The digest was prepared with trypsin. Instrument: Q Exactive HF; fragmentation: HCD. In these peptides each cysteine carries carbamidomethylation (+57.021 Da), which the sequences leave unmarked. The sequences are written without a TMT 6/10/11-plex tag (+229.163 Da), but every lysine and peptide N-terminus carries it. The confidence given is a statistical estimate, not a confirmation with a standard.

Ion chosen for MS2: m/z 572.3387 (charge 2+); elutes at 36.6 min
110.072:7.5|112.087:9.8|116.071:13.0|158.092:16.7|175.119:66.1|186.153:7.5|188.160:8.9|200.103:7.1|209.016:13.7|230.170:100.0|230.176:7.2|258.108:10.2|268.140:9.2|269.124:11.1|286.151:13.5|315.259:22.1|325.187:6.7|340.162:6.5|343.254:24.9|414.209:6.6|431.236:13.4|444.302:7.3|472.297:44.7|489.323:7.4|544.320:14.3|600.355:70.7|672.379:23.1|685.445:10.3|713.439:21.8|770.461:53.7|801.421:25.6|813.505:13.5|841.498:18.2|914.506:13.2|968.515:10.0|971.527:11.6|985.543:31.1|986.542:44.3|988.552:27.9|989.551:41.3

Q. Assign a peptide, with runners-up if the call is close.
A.
1) LEQLGAQR, 99%

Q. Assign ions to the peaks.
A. 175.12 [y1]; 431.24 [y4]; 544.32 [y5]; 672.38 [y6]; 801.42 [y7]; 343.25 [b1]; 472.30 [b2]; 600.36 [b3]; 713.44 [b4]; 770.46 [b5]; 841.50 [b6]; 158.09 [y1-NH3]; 286.15 [y2-NH3]; 414.21 [y4-NH3]; 315.26 [a1]; 444.30 [a2]; 685.45 [a4]; 813.51 [a6]; 200.10 [int. AQ]; 258.11 [int. EQ]; 112.09 [R-NH3 immonium]; 230.17 [tag ion]

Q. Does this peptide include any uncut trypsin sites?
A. No, none.

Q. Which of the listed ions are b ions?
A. b1, b2, b3, b4, b5 and b6.

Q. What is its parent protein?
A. NADPH--cytochrome P450 reductase (POR, P16435), residues 192 to 199.

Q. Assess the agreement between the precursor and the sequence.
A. From the calculated m/z, 572.3378, an error of +1.6 ppm follows.